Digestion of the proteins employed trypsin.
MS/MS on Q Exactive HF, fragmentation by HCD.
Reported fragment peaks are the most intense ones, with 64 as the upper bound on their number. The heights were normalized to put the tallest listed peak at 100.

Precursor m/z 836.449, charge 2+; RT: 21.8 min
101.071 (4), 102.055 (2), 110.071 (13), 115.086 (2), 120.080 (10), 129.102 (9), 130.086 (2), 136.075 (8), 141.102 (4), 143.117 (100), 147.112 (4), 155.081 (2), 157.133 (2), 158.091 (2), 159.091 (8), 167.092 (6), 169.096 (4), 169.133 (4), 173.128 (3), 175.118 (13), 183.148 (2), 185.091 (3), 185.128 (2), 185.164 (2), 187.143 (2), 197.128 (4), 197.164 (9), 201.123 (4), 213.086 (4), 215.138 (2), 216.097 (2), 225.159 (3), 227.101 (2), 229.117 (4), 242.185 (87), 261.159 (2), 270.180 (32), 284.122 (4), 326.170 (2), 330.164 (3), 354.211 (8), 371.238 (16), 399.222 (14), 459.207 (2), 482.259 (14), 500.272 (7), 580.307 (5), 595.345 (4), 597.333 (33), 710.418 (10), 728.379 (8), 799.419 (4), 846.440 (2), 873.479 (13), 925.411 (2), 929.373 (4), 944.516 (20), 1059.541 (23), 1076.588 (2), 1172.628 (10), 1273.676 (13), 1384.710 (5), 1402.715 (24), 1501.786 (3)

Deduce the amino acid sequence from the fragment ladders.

The precursor ion at m/z 836.449 carries charge 2+, so its neutral mass is 1670.883 Da.

The y ions, taken from the C-terminus, build up from water plus a proton (19.018):
y1 175.118: +156.100 = R
y3 371.238: +196.120 = a mass that would fit P + V
y5 597.333: +226.095 = a mass that would fit E + P
y6 710.418: +113.085 = L/I
y7 873.479: +163.061 = Y
y8 944.516: +71.037 = A
y9 1059.541: +115.025 = D
y11 1273.676: +214.135 = a mass that would fit L/I + T
y12 1402.715: +129.039 = E
y13 1501.786: +99.071 = V
Interval from the last y ion to the full peptide (MH+): 170.10 = L/I with the terminal +57.02

The b ladder begins at 1.007 (a proton) and is read from the N-terminus:
b2 270.180: +269.173 = a mass that would fit L/I + R
b3 399.222: +129.042 = E
b4 500.272: +101.050 = T
b6 728.379: +228.107 = a mass that would fit D + L/I, or E + V, or M + P
b7 799.419: +71.040 = A

b 500.272 plus y 1059.541 differs from the neutral mass plus two protons by 113.09 = L/I

From these steps alone: (cam)-LVETLDAYL(226.095 Da)(196.120 Da)R. L is written for L/I.

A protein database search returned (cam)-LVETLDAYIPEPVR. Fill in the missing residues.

226.095: PE, 226.095 by calculation
196.120: PV, 196.121 by calculation
The peptide's calculated mass is 1670.888 Da.

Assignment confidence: 0.85
Annotation: 175.118 (y1); 371.238 (y3); 597.333 (y5); 710.418 (y6); 873.479 (y7); 944.516 (y8); 1059.541 (y9); 1273.676 (y11); 1402.715 (y12); 1501.786 (y13); 270.180 (b2); 399.222 (b3); 500.272 (b4); 728.379 (b6); 799.419 (b7); 158.091 (y1-NH3); 354.211 (y3-NH3); 580.307 (y5-NH3); 1384.710 (y12-H2O); 482.259 (b4-H2O); 595.345 (b5-H2O); 143.117 (a1); 242.185 (a2); 169.133 (internal PV-CO); 187.143 (internal TL-CO); 197.128 (internal PV); 201.123 (internal VE-CO); 215.138 (internal TL); 227.101 (internal PE); 229.117 (internal VE); 326.170 (internal EPV); 330.164 (internal VET); 459.207 (internal ETLD); 102.055 (E immonium); 136.075 (Y immonium)